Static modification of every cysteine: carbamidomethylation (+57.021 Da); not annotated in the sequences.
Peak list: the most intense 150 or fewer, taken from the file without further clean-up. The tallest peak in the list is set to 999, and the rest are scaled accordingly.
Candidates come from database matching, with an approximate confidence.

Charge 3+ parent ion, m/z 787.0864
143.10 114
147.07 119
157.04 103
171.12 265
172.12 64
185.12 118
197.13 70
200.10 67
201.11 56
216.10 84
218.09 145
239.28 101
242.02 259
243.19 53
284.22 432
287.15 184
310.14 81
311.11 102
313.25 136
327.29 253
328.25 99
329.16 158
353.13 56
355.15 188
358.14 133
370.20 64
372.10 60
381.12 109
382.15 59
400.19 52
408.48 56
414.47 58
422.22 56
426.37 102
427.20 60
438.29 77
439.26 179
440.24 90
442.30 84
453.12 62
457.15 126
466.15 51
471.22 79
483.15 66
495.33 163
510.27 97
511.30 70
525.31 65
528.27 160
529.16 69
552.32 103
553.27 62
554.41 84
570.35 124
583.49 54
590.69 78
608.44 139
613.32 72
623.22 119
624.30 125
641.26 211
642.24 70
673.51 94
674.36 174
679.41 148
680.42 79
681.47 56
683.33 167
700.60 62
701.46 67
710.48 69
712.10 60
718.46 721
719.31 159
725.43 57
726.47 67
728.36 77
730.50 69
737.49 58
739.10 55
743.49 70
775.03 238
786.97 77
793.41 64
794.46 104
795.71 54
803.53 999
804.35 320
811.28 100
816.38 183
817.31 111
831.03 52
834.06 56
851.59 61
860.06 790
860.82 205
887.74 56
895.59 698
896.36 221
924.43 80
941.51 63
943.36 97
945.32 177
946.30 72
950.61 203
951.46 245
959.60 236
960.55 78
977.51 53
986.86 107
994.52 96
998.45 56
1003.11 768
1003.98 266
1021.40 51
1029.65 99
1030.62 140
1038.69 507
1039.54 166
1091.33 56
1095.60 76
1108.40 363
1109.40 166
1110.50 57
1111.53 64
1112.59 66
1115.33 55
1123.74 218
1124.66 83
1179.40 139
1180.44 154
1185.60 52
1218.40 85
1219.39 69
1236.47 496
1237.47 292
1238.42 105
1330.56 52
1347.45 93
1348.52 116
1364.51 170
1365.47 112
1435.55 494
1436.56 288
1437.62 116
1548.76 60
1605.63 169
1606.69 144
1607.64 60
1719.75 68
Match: IGIASQALGIAQGAYEHALNYAK
Confidence: 99%
Modified residues: none
Chemical formula: C106H167N29O32
Precursor error: +1.8 ppm
Taxon: Filifactor alocis
Precursor neutral mass: 2358.237 Da
Ion assignments:
  147.07 y1
  218.09 y2
  381.12 y3
  495.33 y4
  608.44 y5
  679.41 y6
  816.38 y7
  945.32 y8
  1108.40 y9
  1179.40 y10
  1236.47 y11
  1364.51 y12
  1435.55 y13
  718.46 y13++
  1548.76 y14
  775.03 y14++
  1605.63 y15
  803.53 y15++
  860.06 y16++
  895.59 y17++
  959.60 y18++
  1003.11 y19++
  1038.69 y20++
  171.12 b2
  284.22 b3
  355.15 b4
  442.30 b5
  570.35 b6
  641.26 b7
  811.28 b9
  924.43 b10
  1180.44 b13
  200.10 y2-H2O
  552.32 b6-H2O
  623.22 b7-H2O
  624.30 b7-NH3
  793.41 b9-H2O
  977.51 b11-H2O
  143.10 a2
  794.46 y15-H2O++ or b9-NH3
  1123.74 y22++ or b12
  642.24 b7 isotope
  680.42 y6 isotope
  817.31 y7 isotope
  946.30 y8 isotope
  1109.40 y9 isotope
  1237.47 y11 isotope
  1365.47 y12 isotope
  1436.56 y13 isotope
  1606.69 y15 isotope

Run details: Sample from Filifactor alocis. Recorded for this sample: material: cells; medium: fastidious anaerobe agar; time: 3 days; extract: tryptic digest (PreOmics iST). Proteolysis: trypsin. Spectra were recorded on Orbitrap Fusion using HCD fragmentation. Fragments were measured at unit resolution, so match them within 0.5 m/z.